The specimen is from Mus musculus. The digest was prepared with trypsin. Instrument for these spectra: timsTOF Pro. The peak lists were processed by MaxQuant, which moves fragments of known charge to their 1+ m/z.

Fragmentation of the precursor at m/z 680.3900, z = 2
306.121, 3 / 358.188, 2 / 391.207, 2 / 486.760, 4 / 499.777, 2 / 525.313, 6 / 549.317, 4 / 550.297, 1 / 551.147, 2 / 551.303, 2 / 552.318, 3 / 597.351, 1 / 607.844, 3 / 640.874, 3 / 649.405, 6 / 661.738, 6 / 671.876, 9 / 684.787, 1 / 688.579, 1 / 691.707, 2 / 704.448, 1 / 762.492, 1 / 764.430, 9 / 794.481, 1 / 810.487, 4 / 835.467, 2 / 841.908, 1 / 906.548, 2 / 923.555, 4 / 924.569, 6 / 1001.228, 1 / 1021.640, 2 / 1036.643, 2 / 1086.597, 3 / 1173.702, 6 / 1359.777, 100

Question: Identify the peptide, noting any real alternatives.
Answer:
1. ADHLLK[hydroxyisobutyryl]AHLQK [fairly confident]

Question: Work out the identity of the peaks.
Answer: {"525.31": "y4", "810.49": "y6", "923.56": "y7", "1036.64": "y8", "1173.70": "y9", "550.30": "b5", "764.43": "b6", "835.47": "b7", "486.76": "b8(2+)", "906.55": "y7-NH3", "306.12": "b3-H2O", "671.88": "parent-NH3(2+)", "1359.78": "parent"}

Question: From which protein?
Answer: Glycine--tRNA ligase (Gars1, Q9CZD3), residues 204 to 214.

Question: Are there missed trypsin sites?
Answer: Missed sites: 0.

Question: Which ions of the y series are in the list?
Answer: y4, y6, y7, y8 and y9.